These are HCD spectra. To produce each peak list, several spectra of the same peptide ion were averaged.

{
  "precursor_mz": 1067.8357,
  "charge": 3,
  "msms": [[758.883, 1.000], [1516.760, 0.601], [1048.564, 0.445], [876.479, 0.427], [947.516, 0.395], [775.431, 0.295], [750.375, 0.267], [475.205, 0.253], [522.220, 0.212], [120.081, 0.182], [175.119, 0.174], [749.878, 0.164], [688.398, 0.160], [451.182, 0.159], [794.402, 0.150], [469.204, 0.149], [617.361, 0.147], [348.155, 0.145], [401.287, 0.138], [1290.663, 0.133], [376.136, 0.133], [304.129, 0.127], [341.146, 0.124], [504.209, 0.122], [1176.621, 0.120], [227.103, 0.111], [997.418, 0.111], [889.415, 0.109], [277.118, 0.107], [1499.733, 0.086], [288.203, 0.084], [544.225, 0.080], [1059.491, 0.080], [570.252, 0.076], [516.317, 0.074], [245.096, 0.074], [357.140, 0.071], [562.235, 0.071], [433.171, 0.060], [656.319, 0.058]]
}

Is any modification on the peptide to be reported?
Yes, the following: oxidation on M7 and oxidation on M8.

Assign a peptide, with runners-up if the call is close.
SSFEAPM[Oxidation]M[Oxidation]VSVIDTSAPENQTATSATDLLR (99%)

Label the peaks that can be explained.
ion	m/z
imm(F)	120.081
y1	175.119
int PE	227.103
int PM[Oxidation]	245.096
int FE	277.118
y2	288.203
b3-H2O	304.129
int PEN	341.146
int FEA	348.155
y3	401.287
b4-H2O	433.171
b4	451.182
int PENQ	469.204
b5-H2O	504.209
y4	516.317
b5	522.220
int PENQT	570.252
y5	617.361
y6	688.398
y14-H2O(2+)	749.878
y14-NH3(2+)	750.375
y14(2+)	758.883
y7	775.431
y15(2+)	794.402
y8	876.479
y9	947.516
y10	1048.564
y11	1176.621
y12	1290.663
y14-NH3	1499.733
y14	1516.760

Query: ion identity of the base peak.
At m/z 758.883 the ion is y14(2+), which denotes the last 14 residues (PENQTATSATDLLR), charge 2+.

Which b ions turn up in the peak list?
b4 and b5.

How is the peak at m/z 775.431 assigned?
The peak at m/z 775.431 is the ion y7, which here means the last 7 residues (SATDLLR), charge 1+.

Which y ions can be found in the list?
y1, y2, y3, y4, y5, y6, y7, y8, y9, y10, y11, y12, y14 and y15.